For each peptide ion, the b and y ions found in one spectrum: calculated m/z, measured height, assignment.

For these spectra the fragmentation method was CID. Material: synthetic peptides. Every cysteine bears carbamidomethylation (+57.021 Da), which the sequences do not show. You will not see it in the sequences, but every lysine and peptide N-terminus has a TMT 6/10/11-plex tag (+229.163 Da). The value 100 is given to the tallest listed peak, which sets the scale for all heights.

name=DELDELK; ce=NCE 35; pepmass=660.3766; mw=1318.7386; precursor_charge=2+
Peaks
345.197:26 = b(1);
376.276:27 = y(1);
474.240:30 = b(2);
488.282:2 = y(6)++;
489.360:33 = y(2);
587.324:15 = b(3);
618.402:82 = y(3);
702.351:100 = b(4);
733.429:21 = y(4);
831.393:32 = b(5);
846.513:25 = y(5);
944.477:18 = b(6);
975.556:21 = y(6)

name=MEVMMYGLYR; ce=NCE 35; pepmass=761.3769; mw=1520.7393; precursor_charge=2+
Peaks
338.182:4 = y(2);
361.211:21 = b(1);
401.699:2 = y(6)++;
451.266:4 = y(3);
490.253:79 = b(2);
508.288:23 = y(4);
589.322:45 = b(3);
671.351:28 = y(5);
720.362:55 = b(4);
802.392:30 = y(6);
851.403:64 = b(5);
933.432:57 = y(7);
1014.466:68 = b(6);
1032.500:100 = y(8);
1071.487:81 = b(7);
1161.543:66 = y(9);
1184.572:60 = b(8);
1347.635:32 = b(9)

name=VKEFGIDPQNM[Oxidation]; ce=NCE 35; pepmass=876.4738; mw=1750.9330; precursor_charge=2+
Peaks
280.096:3 = y(2);
329.239:1 = b(1);
408.155:3 = y(3);
505.208:42 = y(4);
510.318:3 = b(5)++;
566.860:4 = b(6)++;
620.234:5 = y(5);
624.374:100 = b(7)++;
672.900:2 = b(8)++;
686.497:3 = b(2);
736.929:13 = b(9)++;
790.340:1 = y(7);
793.951:36 = b(10)++;
815.539:7 = b(3);
937.408:2 = y(8);
962.608:5 = b(4);
1019.629:3 = b(5);
1132.713:13 = b(6);
1247.740:100 = b(7);
1472.851:2 = b(9)

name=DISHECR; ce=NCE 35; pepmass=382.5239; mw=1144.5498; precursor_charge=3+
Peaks
175.119:9 = y(1);
301.129:67 = y(4)++;
335.150:66 = y(2);
341.690:33 = b(4)++;
344.645:20 = y(5)++;
345.197:70 = b(1);
401.187:29 = y(6)++;
406.211:26 = b(5)++;
458.281:40 = b(2);
464.192:100 = y(3);
486.226:9 = b(6)++;
545.313:67 = b(3);
601.251:20 = y(4);
682.372:3 = b(4);
688.283:4 = y(5)

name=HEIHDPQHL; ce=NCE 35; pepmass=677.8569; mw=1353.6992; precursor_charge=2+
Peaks
269.161:12 = y(2);
367.229:2 = b(1);
430.225:1 = y(7)++;
479.751:1 = b(6)++;
494.272:44 = y(4);
494.746:12 = y(8)++;
496.272:9 = b(2);
543.780:10 = b(7)++;
609.299:11 = y(5);
612.310:42 = b(8)++;
746.358:11 = y(6);
859.442:5 = y(7);
861.442:100 = b(5);
988.485:1 = y(8);
1086.553:13 = b(7)

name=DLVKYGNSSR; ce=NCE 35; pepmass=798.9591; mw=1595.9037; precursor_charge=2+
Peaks
345.197:11 = b(1);
458.281:6 = b(2);
520.247:5 = y(5);
520.788:1 = y(7)++;
539.339:1 = b(5)++;
557.350:6 = b(3);
570.322:3 = y(8)++;
624.871:4 = b(7)++;
626.864:100 = y(9)++;
668.387:3 = b(8)++;
683.311:8 = y(6);
711.903:8 = b(9)++;
914.608:7 = b(4);
1040.569:9 = y(7);
1077.671:3 = b(5);
1134.692:2 = b(6);
1139.637:5 = y(8);
1248.735:2 = b(7);
1252.721:9 = y(9);
1422.799:6 = b(9)